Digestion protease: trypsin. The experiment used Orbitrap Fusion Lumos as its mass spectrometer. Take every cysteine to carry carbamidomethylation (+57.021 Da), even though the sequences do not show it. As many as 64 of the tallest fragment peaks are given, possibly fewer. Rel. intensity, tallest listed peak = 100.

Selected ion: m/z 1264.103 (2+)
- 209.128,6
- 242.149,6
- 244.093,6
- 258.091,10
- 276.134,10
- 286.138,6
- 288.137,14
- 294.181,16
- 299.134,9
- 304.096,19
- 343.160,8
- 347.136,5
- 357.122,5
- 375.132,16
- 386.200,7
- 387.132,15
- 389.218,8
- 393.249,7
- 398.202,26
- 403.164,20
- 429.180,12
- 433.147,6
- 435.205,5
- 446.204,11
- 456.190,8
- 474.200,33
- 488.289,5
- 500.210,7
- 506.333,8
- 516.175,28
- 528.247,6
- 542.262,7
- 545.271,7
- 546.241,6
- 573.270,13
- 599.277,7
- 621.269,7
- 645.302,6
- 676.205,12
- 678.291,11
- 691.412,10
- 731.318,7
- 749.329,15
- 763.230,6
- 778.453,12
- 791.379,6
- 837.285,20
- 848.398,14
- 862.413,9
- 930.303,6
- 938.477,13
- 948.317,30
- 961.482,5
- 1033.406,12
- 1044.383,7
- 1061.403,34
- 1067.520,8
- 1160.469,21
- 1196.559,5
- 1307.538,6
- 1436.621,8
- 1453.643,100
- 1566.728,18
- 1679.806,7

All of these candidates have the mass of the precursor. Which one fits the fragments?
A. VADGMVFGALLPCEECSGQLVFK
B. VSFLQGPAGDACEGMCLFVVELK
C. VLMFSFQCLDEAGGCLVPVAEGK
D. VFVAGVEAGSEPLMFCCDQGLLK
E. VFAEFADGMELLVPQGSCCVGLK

The answer is A. Looking at matched b and y ions, we get 17 for A, 0 for B, 0 for C, 0 for D and 0 for E.

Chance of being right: 99%
Fragment matches: 1453.643 (y12), 474.200 (b5), 516.175 (int(PCEE)), 403.164 (int(DGMV)), 304.096 (int(DGM)), 1566.728 (y13), 375.132 (int(ADGM)), 294.181 (y2), 387.132 (int(PCE)), 288.137 (int(GMV)), 848.398 (b9), 938.477 (y8), 573.270 (b6), 778.453 (y7), 676.205 (int(PCEEC)), 446.204 (a5), 276.134 (int(FGA)), 691.412 (y6), 456.190 (b5-H2O), 1067.520 (y9), 389.218 (int(FGAL)), 506.333 (y4), 343.160 (b4), 1436.621 (y12-NH3), 393.249 (y3), 1679.806 (y14), 545.271 (a6), 386.200 (int(SGQL)), 433.147 (int(CSGQ)), 286.138 (b3), 244.093 (int(ADG)), 242.149 (int(GAL)), 488.289 (int(QLVF)), 961.482 (b10), 1196.559 (y10), 435.205 (int(GMVF))